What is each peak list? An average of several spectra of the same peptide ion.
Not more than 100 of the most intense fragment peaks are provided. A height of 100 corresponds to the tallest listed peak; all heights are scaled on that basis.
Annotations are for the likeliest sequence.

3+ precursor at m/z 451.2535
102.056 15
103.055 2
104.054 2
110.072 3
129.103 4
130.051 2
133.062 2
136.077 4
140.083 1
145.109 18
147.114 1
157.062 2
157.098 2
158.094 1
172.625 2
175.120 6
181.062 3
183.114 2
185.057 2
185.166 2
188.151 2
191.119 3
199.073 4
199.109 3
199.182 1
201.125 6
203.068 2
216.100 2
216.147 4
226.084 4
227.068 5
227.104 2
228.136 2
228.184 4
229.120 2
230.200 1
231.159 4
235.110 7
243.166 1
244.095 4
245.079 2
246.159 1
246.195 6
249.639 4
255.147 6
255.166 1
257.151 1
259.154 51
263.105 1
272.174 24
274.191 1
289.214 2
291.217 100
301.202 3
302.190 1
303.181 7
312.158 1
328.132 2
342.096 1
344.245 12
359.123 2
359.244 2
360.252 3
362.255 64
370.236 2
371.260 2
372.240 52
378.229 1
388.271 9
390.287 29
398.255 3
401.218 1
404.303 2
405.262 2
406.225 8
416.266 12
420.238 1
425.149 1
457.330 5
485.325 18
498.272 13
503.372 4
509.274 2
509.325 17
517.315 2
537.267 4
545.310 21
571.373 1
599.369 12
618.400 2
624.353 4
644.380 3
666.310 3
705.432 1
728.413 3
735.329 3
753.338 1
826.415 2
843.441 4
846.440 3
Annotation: 291.217: y1 +K[+144.1021], 362.255: y2 +A, 509.325: y3 +F, 255.166: y3(2+), 624.353: y4 +D, 259.154: b1 +[+144.1021]-N, 372.240: b2 +I, 485.325: b3 +L, 599.369: b4 +N, 728.413: b5 +E, 843.441: b6 +D, 274.191: y1-NH3, 826.415: b6-NH3, 231.159: a1, 344.245: a2, 457.330: a3, 571.373: a4, 216.100: internal NE-CO, 226.084: internal NE-H2O, 227.068: internal ED-H2O, 228.136: internal LN, 235.110: internal DF-CO, 244.095: internal NE, 245.079: internal ED, 263.105: internal DF, 359.123: internal NED, 102.056: E immonium, 145.109: intact tag
Assignment: [+144.1021]-NILNEDFAK[+144.1021], 99%
Modified residues: an iTRAQ 4-plex tag on the N-terminus and an iTRAQ 4-plex tag on K9
Calculated monoisotopic mass: 1350.7387 Da
Intensity explained: 60%

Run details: Species sampled: Plasmodium falciparum. Fragmentation was done with HCD.